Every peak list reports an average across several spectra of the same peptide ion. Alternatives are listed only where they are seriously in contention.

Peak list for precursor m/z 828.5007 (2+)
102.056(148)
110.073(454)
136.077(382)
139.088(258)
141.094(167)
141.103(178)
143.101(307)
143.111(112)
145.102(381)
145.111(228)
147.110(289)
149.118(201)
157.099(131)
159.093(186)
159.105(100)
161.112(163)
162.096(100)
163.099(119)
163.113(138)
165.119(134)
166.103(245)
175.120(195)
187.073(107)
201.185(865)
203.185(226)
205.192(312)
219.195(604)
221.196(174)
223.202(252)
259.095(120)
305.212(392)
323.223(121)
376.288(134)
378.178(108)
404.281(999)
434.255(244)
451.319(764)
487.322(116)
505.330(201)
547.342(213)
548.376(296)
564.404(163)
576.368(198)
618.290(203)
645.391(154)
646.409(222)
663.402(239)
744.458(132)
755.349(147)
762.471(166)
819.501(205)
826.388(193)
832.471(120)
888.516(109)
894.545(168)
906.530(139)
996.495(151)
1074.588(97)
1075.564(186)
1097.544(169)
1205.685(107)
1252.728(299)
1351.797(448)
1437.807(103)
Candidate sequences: {"[+304.2054]-VTASVGSWIK[+304.2054]": 0.99}
Molecular formula: C62[13C]14H126N18[15N]2O20
Explained intensity: 35%
Organism: Escherichia coli
Interpreted peaks: 451.32 is y1; 564.40 is y2; 894.55 is y5; 1252.73 is y9; 404.28 is b1; 505.33 is b2; 576.37 is b3; 663.40 is b4; 762.47 is b5; 819.50 is b6; 906.53 is b7; 1205.69 is b9; 487.32 is b2-18; 645.39 is b4-18; 744.46 is b5-18; 888.52 is b7-18; 1074.59 is b8-18; 376.29 is a1; 548.38 is a3; 159.09 is Imm-W; 305.21 is intact tag

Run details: Sample species: Escherichia coli. Frag. method: HCD.